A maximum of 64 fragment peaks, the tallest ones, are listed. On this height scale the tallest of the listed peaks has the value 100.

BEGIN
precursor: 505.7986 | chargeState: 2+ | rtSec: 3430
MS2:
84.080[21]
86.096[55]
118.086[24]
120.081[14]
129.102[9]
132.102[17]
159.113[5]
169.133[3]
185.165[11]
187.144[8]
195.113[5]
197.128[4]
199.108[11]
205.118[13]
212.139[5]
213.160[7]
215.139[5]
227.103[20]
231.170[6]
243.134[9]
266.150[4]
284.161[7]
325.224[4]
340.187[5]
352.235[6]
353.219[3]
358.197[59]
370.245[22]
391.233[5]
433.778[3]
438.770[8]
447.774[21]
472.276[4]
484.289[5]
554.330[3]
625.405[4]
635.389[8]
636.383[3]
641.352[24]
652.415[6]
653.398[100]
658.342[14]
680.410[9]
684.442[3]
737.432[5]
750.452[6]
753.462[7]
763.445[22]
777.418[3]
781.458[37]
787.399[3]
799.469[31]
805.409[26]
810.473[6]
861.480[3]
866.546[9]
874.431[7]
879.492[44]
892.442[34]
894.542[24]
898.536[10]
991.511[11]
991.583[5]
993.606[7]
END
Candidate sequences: {"KIQPSVPEL": "very high, 99%"}
Formula: C46H79N11O14 | Calculated monoisotopic mass: 1009.5808 Da | Share of listed intensity explained: 49% | Cleavages seen: 5 of 8 | Source protein: SCL-interrupting locus protein (STIL, Q15468) | Location: 419-427 | Species: Homo sapiens | Observed mass: 1009.583 Da | Residues the ladder does not order: K1-Q3, P4-S5
Assignments: 132.102 is y1 | 358.197 is y3 | 641.352 is y6 | 370.245 is b3 | 554.330 is b5 | 653.398 is b6 | 750.452 is b7 | 879.492 is b8 | 243.134 is y2-H2O | 340.187 is y3-H2O | 352.235 is b3-H2O | 353.219 is b3-NH3 | 635.389 is b6-H2O | 861.480 is b8-H2O | 625.405 is a6 | 169.133 is internal-VP-CO | 197.128 is internal-VP | 199.108 is internal-PE-CO | 227.103 is internal-PE | 266.150 is internal-PSV-H2O | 284.161 is internal-PSV | 84.080 is K-NH3 immonium | 86.096 is L/I immonium
Apparently also in the isolation window: KTLEGEFSV/2 at m/z 505.26, with 118.086 is y1 | 205.118 is y2 | 472.276 is b4 | 658.342 is b6 | 805.409 is b7 | 892.442 is b8

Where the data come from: The sample was sourced from Homo sapiens. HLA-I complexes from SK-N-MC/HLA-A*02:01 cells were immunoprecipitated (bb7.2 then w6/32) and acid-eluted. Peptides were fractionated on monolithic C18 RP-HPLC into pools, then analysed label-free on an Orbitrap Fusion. Sample details: run type: fraction series; strain: SK-N-MC expressing HLA-A*02:01; material: cells; health: Ewing sarcoma; treatment: untreated; extract: HLA class I peptides (bb7.2 immunoprecipitation); fraction: 10. Digestion protocol: none (no protease). The instrument was Orbitrap Fusion.